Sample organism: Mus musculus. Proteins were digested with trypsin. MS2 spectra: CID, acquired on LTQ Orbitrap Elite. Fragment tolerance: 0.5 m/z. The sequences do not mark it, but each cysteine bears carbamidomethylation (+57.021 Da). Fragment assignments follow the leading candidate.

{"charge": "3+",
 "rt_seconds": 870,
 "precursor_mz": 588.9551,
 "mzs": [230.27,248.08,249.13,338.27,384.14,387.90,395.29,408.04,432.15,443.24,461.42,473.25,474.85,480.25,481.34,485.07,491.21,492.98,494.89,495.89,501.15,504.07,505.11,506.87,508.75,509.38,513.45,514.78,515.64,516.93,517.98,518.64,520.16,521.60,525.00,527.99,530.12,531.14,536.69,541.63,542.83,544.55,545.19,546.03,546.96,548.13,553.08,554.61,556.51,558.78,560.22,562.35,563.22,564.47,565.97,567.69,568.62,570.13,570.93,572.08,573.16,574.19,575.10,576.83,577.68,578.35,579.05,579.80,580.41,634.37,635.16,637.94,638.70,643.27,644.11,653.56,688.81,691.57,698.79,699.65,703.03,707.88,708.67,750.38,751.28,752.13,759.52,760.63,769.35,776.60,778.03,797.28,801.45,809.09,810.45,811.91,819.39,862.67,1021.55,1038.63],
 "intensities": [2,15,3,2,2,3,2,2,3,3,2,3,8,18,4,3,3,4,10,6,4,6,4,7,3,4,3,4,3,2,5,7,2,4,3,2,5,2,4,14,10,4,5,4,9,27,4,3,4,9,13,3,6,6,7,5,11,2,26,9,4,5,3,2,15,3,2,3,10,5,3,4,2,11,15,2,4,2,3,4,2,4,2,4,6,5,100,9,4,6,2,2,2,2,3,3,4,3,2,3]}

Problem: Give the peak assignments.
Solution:
248.08 → y2 +TK
491.21 → y4 +KD
643.27 → y11++
541.63 → y14+++ +AHE
480.25 → b5
759.52 → b14++
481.34 → b5 13C

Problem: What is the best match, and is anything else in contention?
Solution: AAAHEPPTQNQEKDTK (99%)

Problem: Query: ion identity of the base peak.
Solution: The ion observed at m/z 759.52 is b14++. It represents the first 14 residues (AAAHEPPTQNQEKD), charge 2+.

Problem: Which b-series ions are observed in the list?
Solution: b5 and b14.

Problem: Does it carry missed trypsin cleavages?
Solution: Yes: after K13 (1 in all).